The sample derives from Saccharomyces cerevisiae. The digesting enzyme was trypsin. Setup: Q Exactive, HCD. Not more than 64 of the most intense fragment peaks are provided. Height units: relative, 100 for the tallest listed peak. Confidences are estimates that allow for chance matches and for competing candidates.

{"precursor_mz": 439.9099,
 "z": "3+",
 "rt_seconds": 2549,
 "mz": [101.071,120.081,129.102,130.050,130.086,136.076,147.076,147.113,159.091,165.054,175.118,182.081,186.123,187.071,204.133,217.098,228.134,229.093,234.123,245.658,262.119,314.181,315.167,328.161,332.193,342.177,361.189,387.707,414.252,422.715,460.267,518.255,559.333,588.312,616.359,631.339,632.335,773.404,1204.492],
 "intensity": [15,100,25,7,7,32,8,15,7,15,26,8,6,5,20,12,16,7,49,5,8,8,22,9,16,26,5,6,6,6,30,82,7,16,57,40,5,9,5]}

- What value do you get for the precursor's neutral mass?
  A neutral mass of 1316.708 Da follows from (m/z − 1.00728) × 3.

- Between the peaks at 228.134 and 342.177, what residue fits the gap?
  Spacing 114.043 -> asparagine (N), residue mass 114.043.

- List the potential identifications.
  1. LNNVFVIGEQGK (very high)

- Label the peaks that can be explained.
  120.081 -> Imm-F, 518.255 -> y5, 631.339 -> y6, 342.177 -> b3, 129.102 -> y1-H2O, 315.167 -> y3-NH3, 204.133 -> y2, 228.134 -> b2, 332.193 -> y3, 588.312 -> b5, 101.071 -> Imm-Q, 147.113 -> y1, 328.161 -> int(NNV), 314.181 -> a3, 229.093 -> int(NN), 130.086 -> y1-NH3, 186.123 -> y2-H2O, 187.071 -> int(GE), 361.189 -> int(NVF)